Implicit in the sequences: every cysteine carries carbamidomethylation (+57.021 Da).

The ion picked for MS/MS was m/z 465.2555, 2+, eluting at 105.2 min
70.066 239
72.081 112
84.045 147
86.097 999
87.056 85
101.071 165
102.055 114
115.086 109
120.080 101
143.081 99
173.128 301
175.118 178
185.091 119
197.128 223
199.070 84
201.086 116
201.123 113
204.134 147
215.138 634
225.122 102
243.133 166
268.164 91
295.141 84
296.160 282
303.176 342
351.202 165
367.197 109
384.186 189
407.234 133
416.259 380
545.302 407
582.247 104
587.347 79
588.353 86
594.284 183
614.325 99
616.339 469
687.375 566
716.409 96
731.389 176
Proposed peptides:
  ELAAELGAR (near certain, 99%)
Calculated monoisotopic mass: 928.4978 Da
Precursor error: -1.4 ppm
Intensity explained: 62%
Bond coverage: 6 of 8
Measured neutral mass: 928.496 Da
Order taken from the database: E1-L2, G7-A8
Annotation:
70.066 239 unknown
72.081 112 unknown
84.045 147 imm(E-18)
86.097 999 imm(L/I)
87.056 85 unknown
101.071 165 unknown
102.055 114 a1
115.086 109 internal-AA-28
120.080 101 unknown
143.081 99 internal-AA
173.128 301 unknown
175.118 178 y1
185.091 119 unknown
197.128 223 unknown
199.070 84 unknown
201.086 116 internal-AE
201.123 113 unknown
204.134 147 unknown
215.138 634 a2
225.122 102 b2-18
243.133 166 b2
268.164 91 unknown
295.141 84 unknown
296.160 282 b3-18
303.176 342 y3
351.202 165 unknown
367.197 109 b4-18
384.186 189 unknown
407.234 133 unknown
416.259 380 y4
545.302 407 y5
582.247 104 unknown
587.347 79 unknown
588.353 86 unknown
594.284 183 unknown
614.325 99 unknown
616.339 469 y6
687.375 566 y7
716.409 96 unknown
731.389 176 unknown

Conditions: Conditions of this sample: organism: Synechococcus; treatment: cyanophage infection. The sample was digested using trypsin. MS instrument: Q Exactive | fragmentation: HCD.